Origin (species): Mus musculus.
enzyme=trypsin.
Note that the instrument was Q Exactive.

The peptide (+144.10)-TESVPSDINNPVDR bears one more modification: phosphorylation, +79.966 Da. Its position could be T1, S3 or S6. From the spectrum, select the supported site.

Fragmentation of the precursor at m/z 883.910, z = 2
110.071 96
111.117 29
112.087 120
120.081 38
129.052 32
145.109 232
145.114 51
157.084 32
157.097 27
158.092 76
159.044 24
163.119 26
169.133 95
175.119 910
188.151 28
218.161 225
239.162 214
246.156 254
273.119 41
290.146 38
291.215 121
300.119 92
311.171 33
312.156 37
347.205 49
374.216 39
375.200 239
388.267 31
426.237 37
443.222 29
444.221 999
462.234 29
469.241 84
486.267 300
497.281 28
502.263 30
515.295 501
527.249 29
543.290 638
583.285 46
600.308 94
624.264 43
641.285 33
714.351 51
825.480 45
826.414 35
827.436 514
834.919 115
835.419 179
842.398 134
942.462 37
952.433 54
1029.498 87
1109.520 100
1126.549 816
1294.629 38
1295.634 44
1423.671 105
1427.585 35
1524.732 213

The site is S3, and the peptide is written (+144.10)-TES(+79.97)VPSDINNPVDR. Compatible with b1 at 246.156 and b2 at 375.200: S3. Not compatible: T1. What is seen for y9 at 1029.498 and y10 at 1126.549 fits S3 and does not fit S6.

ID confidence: 99%
Annotated peaks: 444.22 -> b3-H3PO4; 175.12 -> y1; 1126.55 -> y10; 543.29 -> b4-H3PO4; 827.44 -> y7; 486.27 -> y4; 246.16 -> b1; 375.20 -> b2; 145.11 -> tag ion; 218.16 -> a1; 835.42 -> precursor-H3PO4(2+) M+1; 842.40 -> b7-H3PO4; 112.09 -> Imm-R-NH3; 834.92 -> precursor-H3PO4(2+); 1423.67 -> y13-H3PO4; 1109.52 -> y10-NH3; 600.31 -> y5; 300.12 -> PSD internal; 1029.50 -> y9; 469.24 -> y4-NH3; 158.09 -> y1-NH3; 714.35 -> y6; 347.21 -> a2; 583.29 -> y5-NH3; 1295.63 -> y12-H3PO4 M+1; 273.12 -> y2-NH3; 290.15 -> y2; 1294.63 -> y12-H3PO4; 312.16 -> PVD internal; 942.46 -> y8; 641.29 -> PSDINN internal; 311.17 -> NPV internal; 527.25 -> PSDIN internal